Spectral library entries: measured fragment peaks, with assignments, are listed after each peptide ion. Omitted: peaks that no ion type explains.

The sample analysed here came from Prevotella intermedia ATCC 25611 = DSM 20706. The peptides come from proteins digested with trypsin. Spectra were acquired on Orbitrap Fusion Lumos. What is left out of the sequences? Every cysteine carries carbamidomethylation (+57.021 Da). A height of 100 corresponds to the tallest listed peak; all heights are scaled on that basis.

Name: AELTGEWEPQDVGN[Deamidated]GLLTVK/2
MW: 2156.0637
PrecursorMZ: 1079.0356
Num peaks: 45
147.112 7 y1
159.076 4 internal-TG
159.091 8 Imm-W
173.092 4 a2
187.071 4 internal-GE
201.086 19 b2
215.139 6 internal-LT
226.118 4 internal-PQ
246.181 5 y2
288.119 10 internal-TGE
314.170 9 b3
316.129 9 internal-EW
341.145 14 internal-PQD
347.228 14 y3
373.151 3 internal-GEW
397.208 3 b4-H2O
401.203 5 internal-ELTG
415.218 7 b4
440.213 8 internal-PQDV
454.229 3 b5-H2O
460.313 9 y4
470.188 3 internal-EPQD
474.197 4 internal-TGEW
583.271 6 b6-H2O
601.283 11 b6
612.263 5 internal-PQDVGN[Deamidated]
621.340 4 y12 2+
621.839 4 y12 2+ isotope
630.418 44 y6
745.445 14 y7
769.348 5 b7-H2O
787.362 10 b7
802.466 35 y8
898.395 5 b8-H2O
901.534 15 y9
916.403 15 b8
1016.563 10 y10
1127.595 6 y11-NH3
1223.661 7 y12-H2O
1224.660 8 y12-H2O isotope
1241.672 100 y12
1352.702 9 y13-H2O
1370.714 12 y13
1556.795 12 y14
1742.847 6 y16
Probability: 99%

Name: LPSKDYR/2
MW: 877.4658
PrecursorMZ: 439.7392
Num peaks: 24
84.080 5 Imm-K-NH3
86.096 39 Imm-L/I
112.087 2 Imm-R-NH3
136.075 5 Imm-Y
157.097 36 internal-PS-CO
158.092 2 y1-NH3
175.119 11 y1
183.149 19 a2
185.092 29 internal-PS
211.144 5 b2
244.129 2 internal-KD
280.165 6 b3-H2O
291.156 2 y4 2+
298.176 5 b3
321.156 3 y2-NH3
338.182 100 y2
426.271 1 b4
430.733 5 p-H2O 2+
453.208 21 y3
523.286 4 b5-H2O
541.297 12 b5
564.277 3 y4-NH3
581.303 57 y4
704.367 2 b6
Probability: 95%

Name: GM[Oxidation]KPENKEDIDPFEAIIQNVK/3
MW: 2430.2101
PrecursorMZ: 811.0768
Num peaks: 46
120.080 11 Imm-F
129.102 90 y1-H2O
141.066 7 b2-CH4SO
147.113 11 y1
205.064 29 b2
217.133 29 internal-PF-CO
245.128 15 internal-PF
246.181 7 y2
269.161 13 b3-CH4SO
342.177 8 internal-QNV
360.224 24 y3
374.171 21 internal-PFE
445.208 24 internal-PFEA
461.240 6 internal-FEAI
469.241 12 internal-KPEN
470.274 7 y4-H2O
471.255 15 y4-NH3
488.283 37 y4
489.198 8 internal-DPFE
523.235 17 b9 2+
558.293 18 internal-PFEAI
559.253 11 b5
570.823 7 y10-H2O 2+
579.830 39 y10 2+
598.280 10 internal-PENKE
601.367 61 y5
628.781 6 b11-NH3 2+
637.290 40 b11 2+
713.308 20 internal-PENKED
714.451 39 y6
759.346 6 b13 2+
785.488 75 y7
801.390 6 b7
823.873 9 b14 2+
859.391 17 b15 2+
896.520 9 y8-H2O
914.530 70 y8
915.928 7 b16 2+
1045.466 12 b9
1050.037 32 y18 2+
1061.599 42 y9
1094.547 8 b10-CH4SO
1158.651 100 y10
1209.572 31 b11-CH4SO
1273.570 43 b11
1501.789 8 y13
Probability: 99%